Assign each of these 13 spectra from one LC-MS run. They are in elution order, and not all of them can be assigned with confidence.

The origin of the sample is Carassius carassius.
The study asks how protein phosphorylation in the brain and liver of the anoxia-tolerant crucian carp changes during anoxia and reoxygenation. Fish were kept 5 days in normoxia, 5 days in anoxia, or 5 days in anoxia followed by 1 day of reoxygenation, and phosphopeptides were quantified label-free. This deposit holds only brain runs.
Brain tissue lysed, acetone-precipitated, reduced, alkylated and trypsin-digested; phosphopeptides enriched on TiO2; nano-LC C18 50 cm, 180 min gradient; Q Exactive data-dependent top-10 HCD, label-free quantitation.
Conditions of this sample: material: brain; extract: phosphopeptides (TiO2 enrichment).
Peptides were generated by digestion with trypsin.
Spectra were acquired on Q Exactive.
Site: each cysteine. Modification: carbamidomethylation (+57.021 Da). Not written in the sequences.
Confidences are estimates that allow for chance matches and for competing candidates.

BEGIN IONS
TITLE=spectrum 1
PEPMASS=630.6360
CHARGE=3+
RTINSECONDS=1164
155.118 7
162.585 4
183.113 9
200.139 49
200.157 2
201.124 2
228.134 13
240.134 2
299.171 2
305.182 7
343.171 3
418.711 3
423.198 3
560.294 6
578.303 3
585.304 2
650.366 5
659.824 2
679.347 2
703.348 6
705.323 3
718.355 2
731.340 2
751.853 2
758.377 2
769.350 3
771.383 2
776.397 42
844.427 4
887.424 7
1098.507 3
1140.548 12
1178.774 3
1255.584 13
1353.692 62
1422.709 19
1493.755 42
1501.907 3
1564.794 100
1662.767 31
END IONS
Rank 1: NIAAS(ph)PSHKQPGSMVSAK
Est. probability: 90%
Could also be: none found
Modified residues: phosphorylation on S5
Chemical formula: C76H129N24O28PS
Annotated peaks:
305.182	y3
679.347	y7
776.397	y8
585.304	y11++
1353.692	y13
1662.767	y16
228.134	b2
299.171	b3
201.124	y2-NH3
887.424	y9-NH3
1422.709	y14-H3PO4
1493.755	y15-H3PO4
1564.794	y16-H3PO4
200.139	a2
578.303	internal-PSHKQ

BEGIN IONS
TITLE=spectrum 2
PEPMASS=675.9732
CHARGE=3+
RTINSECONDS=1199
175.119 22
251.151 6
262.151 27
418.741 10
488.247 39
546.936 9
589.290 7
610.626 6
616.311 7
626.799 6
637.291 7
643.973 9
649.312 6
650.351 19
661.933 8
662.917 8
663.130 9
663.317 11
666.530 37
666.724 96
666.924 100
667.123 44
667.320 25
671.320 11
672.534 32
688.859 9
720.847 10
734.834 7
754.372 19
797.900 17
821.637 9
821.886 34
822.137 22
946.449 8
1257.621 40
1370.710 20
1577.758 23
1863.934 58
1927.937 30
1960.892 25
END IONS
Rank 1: VSM(ox)SHITTLRDNS(ph)PESR
Est. probability: 45%
Could also be: VSM(ox)SHITT(ph)LRDNSPESR (prob. 30%); VSM(ox)SHIT(ph)TLRDNSPESR (prob. 20%)
Same sequence; the site is what is uncertain.
Annotated peaks under the best match:
175.119	y1
262.151	y2
488.247	y4
671.320	b6
1257.621	b11
1370.710	y12-H3PO4
797.900	y14-H3PO4++
720.847	b13-H3PO4++

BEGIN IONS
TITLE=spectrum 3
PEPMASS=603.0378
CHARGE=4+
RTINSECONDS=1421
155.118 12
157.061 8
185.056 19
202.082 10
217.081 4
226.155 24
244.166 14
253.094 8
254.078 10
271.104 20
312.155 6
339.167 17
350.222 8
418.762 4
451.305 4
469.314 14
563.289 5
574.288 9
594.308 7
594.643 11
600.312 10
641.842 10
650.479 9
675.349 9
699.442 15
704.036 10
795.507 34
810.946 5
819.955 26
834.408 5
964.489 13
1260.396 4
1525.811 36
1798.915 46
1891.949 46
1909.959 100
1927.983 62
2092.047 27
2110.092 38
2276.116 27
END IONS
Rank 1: SNS(ph)IECLSRPTCEPTKPKPK
Est. probability: 98%
Could also be: none found
Modified residues: phosphorylation on S3
Chemical formula: C97H166N29O36PS2
Annotated peaks:
244.166	y2
469.314	y4
795.507	y7
641.842	y11++
1525.811	y13
819.955	y14++
1798.915	y15
600.312	y15+++
1927.983	y16
964.489	y16++
202.082	b2
226.155	y2-H2O
451.305	y4-H2O
810.946	y14-H2O++
1909.959	y16-H2O
2110.092	y18-H3PO4
185.056	b2-NH3
271.104	b3-H3PO4

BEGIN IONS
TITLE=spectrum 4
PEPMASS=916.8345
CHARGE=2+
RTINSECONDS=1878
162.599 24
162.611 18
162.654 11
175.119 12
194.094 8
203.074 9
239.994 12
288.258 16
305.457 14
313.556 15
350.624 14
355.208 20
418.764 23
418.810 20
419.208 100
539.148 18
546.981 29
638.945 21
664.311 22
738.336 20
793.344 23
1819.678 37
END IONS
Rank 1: (ac)-AEQSNS(ph)DGEESSAPM(ox)R
Est. probability: 55%
Could also be: (ac)-AEQS(ph)NSDGEESSAPM(ox)R (prob. 35%)
Same sequence; the site is what is uncertain.
Annotated peaks under the best match:
175.119	y1
419.208	y3
664.311	y6
793.344	y7
355.208	y3-CH4SO

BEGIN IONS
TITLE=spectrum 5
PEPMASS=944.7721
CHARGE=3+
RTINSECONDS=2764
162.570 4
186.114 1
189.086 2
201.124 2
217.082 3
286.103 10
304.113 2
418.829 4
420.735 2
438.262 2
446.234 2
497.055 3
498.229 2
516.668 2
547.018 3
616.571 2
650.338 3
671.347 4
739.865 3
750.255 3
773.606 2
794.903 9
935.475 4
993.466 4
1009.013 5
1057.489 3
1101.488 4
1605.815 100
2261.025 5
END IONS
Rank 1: SESISQSGAAQT(ph)PPMQRPVEPQGGQGK
Est. probability: 85%
Could also be: none found
Modified residues: phosphorylation on T12
Chemical formula: C113H187N36O45PS
Annotated peaks:
446.234	y5
671.347	y7
1605.815	y15
993.466	y18++
1057.489	y20++
217.082	b2
304.113	b3
794.903	y15-NH3++
286.103	b3-H2O
189.086	a2
201.124	internal-SI

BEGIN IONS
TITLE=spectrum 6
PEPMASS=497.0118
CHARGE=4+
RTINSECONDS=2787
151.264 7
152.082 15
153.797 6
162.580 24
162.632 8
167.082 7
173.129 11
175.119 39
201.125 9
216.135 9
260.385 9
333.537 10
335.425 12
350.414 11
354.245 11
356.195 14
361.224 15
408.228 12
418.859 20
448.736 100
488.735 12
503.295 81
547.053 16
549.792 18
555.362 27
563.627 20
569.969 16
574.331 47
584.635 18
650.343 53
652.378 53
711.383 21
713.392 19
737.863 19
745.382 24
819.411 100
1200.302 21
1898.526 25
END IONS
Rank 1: SKQEALKNDLM(ox)HALSQR
Est. probability: 90%
Could also be: none found
Modified residues: oxidation on M11
Chemical formula: C82H141N27O28S
Annotated peaks:
175.119	y1
503.295	y4
574.331	y5
711.383	y6
356.195	y6++
216.135	b2

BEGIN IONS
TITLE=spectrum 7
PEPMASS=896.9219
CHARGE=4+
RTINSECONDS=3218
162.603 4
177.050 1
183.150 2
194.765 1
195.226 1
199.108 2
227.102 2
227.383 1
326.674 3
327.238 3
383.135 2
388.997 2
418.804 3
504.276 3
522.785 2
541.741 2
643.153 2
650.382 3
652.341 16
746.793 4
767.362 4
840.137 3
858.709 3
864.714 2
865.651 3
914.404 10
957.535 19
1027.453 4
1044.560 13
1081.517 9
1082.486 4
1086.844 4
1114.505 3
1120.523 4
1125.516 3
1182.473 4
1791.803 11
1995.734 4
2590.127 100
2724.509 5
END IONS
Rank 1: KTPEGSAS(ph)PVQGQHGATNPELENMSPLDKAQSAK
Est. probability: 30%
Could also be: KT(ph)PEGSASPVQGQHGATNPELENMSPLDKAQSAK (prob. 15%); KTPEGS(ph)ASPVQGQHGATNPELENMSPLDKAQSAK (prob. 5%)
Same sequence; the site is what is uncertain.
Annotated peaks under the best match:
504.276	y5
957.535	y9
1044.560	y10
522.785	y10++
1086.844	y31+++
914.404	b18++
1027.453	b20++

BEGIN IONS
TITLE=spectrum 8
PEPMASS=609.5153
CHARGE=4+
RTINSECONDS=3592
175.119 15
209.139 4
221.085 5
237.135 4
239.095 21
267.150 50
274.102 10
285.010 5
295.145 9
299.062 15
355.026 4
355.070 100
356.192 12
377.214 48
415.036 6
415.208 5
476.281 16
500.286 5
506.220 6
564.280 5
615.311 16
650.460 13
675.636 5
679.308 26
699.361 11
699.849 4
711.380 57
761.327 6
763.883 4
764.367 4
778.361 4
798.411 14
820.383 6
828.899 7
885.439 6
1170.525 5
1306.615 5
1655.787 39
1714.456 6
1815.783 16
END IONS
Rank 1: FFSDALKDHEDESSSS(ph)PVTTR
Est. probability: 55%
Could also be: FFSDALKDHEDESSS(ph)SPVTTR (prob. 20%); FFSDALKDHEDESS(ph)SSPVTTR (prob. 10%)
Same sequence; the site is what is uncertain.
Annotated peaks under the best match:
175.119	y1
377.214	y3
476.281	y4
295.145	b2
761.327	b13++
267.150	a2
274.102	internal-SDA

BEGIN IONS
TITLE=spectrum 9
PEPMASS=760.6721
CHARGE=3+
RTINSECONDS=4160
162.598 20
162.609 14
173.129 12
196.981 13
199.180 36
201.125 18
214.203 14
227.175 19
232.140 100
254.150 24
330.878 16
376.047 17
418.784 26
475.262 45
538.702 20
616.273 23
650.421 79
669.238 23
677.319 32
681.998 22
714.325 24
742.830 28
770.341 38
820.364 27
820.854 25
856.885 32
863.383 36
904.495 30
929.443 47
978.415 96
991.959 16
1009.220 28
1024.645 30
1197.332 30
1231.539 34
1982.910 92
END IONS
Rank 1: VTTGLATGSYAS(ph)LDDASDKDGR
Est. probability: 75%
Could also be: VTTGLATGS(ph)YASLDDASDKDGR (prob. 5%); VTTGLAT(ph)GSYASLDDASDKDGR (prob. 5%)
Same sequence; the site is what is uncertain.
Annotated peaks under the best match:
232.140	y2
475.262	y4
677.319	y6
863.383	y8
978.415	y9
201.125	b2
1231.539	y12-H3PO4
616.273	y12-H3PO4++
820.364	y16-H3PO4++
173.129	a2

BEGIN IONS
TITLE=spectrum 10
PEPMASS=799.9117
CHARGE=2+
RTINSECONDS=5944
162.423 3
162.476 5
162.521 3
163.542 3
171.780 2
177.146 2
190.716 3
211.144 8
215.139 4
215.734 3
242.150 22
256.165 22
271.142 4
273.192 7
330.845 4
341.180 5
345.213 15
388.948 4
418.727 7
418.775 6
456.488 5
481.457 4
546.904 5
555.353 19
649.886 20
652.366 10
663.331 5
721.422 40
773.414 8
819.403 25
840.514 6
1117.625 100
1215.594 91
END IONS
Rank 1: AALQPGELPS(ph)PLPTK
Est. probability: 90%
Could also be: none found
Modified residues: phosphorylation on S10
Chemical formula: C69H116N17O24P
Annotated peaks:
345.213	y3
555.353	y5
819.403	y7
1215.594	y11
256.165	b3
721.422	y7-H3PO4
1117.625	y11-H3PO4
663.331	y12-H2O++
211.144	internal-LP
242.150	internal-LQ

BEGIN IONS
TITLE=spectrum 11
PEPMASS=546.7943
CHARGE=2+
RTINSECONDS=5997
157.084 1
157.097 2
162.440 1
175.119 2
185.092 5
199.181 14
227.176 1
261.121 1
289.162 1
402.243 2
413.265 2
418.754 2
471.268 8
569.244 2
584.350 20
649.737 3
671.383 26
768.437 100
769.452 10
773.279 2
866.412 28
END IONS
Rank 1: LIPSLS(ph)LNR
Est. probability: 99%
Could also be: none found
Modified residues: phosphorylation on S6
Chemical formula: C45H82N13O16P
Annotated peaks:
175.119	y1
289.162	y2
402.243	y3
569.244	y4
866.412	y7
227.176	b2
471.268	y4-H3PO4
584.350	y5-H3PO4
671.383	y6-H3PO4
768.437	y7-H3PO4
199.181	a2
157.097	internal-PS-CO
185.092	internal-PS

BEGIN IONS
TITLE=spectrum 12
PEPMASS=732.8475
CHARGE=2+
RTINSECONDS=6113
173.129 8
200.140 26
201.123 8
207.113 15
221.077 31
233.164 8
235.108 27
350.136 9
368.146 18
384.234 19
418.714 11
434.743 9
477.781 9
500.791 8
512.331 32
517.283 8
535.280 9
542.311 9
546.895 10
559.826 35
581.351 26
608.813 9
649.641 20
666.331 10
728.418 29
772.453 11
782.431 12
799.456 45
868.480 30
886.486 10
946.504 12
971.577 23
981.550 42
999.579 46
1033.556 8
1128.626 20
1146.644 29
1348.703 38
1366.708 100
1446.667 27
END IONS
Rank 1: NLRKS(ph)FASLFSD
Est. probability: 98%
Could also be: none found
Modified residues: phosphorylation on S5
Chemical formula: C62H98N17O22P
Annotated peaks:
221.077	y2
368.146	y3
384.234	b3
512.331	b4
666.331	b11++
350.136	y3-H2O
581.351	b5-H3PO4
728.418	b6-H3PO4
799.456	b7-H3PO4
886.486	b8-H3PO4
999.579	b9-H3PO4
1146.644	b10-H3PO4
200.140	a2

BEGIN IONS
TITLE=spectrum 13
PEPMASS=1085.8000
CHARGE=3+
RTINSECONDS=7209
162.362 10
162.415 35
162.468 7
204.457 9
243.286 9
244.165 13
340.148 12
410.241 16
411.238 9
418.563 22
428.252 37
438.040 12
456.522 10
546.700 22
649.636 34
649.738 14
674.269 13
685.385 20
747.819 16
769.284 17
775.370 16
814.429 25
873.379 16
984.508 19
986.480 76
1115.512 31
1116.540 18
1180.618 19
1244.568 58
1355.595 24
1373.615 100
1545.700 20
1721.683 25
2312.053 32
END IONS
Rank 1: PS(ph)IEFDDSKPSWADQVEEEGDEGSLPSPK
Est. probability: 75%
Could also be: PSIEFDDS(ph)KPSWADQVEEEGDEGSLPSPK (prob. 10%); PSIEFDDSKPS(ph)WADQVEEEGDEGSLPSPK (prob. 5%)
Same sequence; the site is what is uncertain.
Annotated peaks under the best match:
244.165	y2
428.252	y4
685.385	y7
814.429	y8
986.480	y10
1115.512	y11
1244.568	y12
1373.615	y13
769.284	b6
410.241	y4-H2O
1355.595	y13-H2O
873.379	b8-H3PO4